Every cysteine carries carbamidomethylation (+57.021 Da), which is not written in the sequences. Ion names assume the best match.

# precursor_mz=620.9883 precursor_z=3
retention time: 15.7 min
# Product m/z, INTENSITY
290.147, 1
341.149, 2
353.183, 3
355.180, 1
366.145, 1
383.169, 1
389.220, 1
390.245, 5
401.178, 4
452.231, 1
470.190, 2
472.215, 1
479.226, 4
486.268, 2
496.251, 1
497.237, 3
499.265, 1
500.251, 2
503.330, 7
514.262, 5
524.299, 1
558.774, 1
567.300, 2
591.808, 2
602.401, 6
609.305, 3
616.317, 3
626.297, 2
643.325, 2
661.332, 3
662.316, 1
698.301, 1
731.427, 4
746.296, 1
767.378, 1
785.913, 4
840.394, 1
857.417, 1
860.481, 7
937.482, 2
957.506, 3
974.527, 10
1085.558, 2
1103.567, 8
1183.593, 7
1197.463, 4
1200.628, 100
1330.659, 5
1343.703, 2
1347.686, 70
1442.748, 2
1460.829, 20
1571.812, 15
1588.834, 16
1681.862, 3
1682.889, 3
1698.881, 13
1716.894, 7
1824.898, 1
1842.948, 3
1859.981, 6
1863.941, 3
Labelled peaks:
| m/z | ion |
|---|---|
| 390.245 | y3 |
| 503.330 | y4 |
| 602.401 | y5 |
| 860.481 | y7 |
| 974.527 | y8 |
| 1103.567 | y9 |
| 1200.628 | y10 |
| 1347.686 | y11 |
| 1588.834 | y13 |
| 1716.894 | y14 |
| 401.178 | b4 |
| 514.262 | b5 |
| 661.332 | b6 |
| 957.506 | y8-NH3 |
| 1085.558 | y9-H2O |
| 1183.593 | y10-NH3 |
| 591.808 | y10-H2O++ |
| 1330.659 | y11-NH3 |
| 1442.748 | y12-H2O |
| 1571.812 | y13-NH3 |
| 785.913 | y13-H2O++ |
| 1698.881 | y14-H2O |
| 383.169 | b4-H2O |
| 496.251 | b5-H2O |
| 497.237 | b5-NH3 |
| 643.325 | b6-H2O |
| 486.268 | a5 |
| 389.220 | int(QLF) |
| 470.190 | int(PENE) |
| 698.301 | int(PENEEV) |
Rank 1: GSQQLFPENEEVISKR (0.99)
Modifications: none | Molecular formula: C80H129N23O28 | Error: +2.9 ppm | Intensity explained: 78% | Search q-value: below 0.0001 | Measured neutral mass: 1859.943 Da

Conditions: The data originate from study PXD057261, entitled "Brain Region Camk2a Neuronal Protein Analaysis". The sample was taken from Mus musculus. Sample details: extract: BONCAT-labelled protein enrichment (DBCO beads). Protease: trypsin. The mass spectrometer used for acquisition was timsTOF Pro.